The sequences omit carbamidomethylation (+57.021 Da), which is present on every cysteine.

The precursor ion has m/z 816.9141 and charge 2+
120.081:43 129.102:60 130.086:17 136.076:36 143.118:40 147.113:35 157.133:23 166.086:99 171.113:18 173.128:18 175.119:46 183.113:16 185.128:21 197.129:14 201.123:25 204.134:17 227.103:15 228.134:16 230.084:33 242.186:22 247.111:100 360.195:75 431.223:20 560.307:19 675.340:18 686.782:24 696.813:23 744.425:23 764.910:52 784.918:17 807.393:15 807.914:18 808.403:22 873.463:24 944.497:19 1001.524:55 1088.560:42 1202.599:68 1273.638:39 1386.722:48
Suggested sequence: VM(ox)LANSGAEALENAVK [0.99]
Modifications: oxidation on M2 | Molecular formula: C68H117N19O25S | Precursor error: -3.2 ppm | Share of listed intensity explained: 60%
Explained peaks:
y1: 147.113
y5: 560.307
y7: 744.425
y8: 873.463
y9: 944.497
y10: 1001.524
y11: 1088.560
y12: 1202.599
y13: 1273.638
y14: 1386.722
b2: 247.111
b3: 360.195
y1-H2O: 129.102
y1-NH3: 130.086
b2-CH4SO: 183.113
precursor-CH4SO^2: 784.918
precursor-H2O^2: 807.914
precursor-NH3^2: 808.403
int AV-CO: 143.118
int LA-CO: 157.133
int AV: 171.113
int LA: 185.128

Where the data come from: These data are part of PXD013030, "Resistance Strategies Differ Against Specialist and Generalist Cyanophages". Experimental condition: organism: Synechococcus; treatment: cyanophage infection. Proteolytic enzyme: trypsin. MS instrument: Q Exactive | fragmentation: HCD.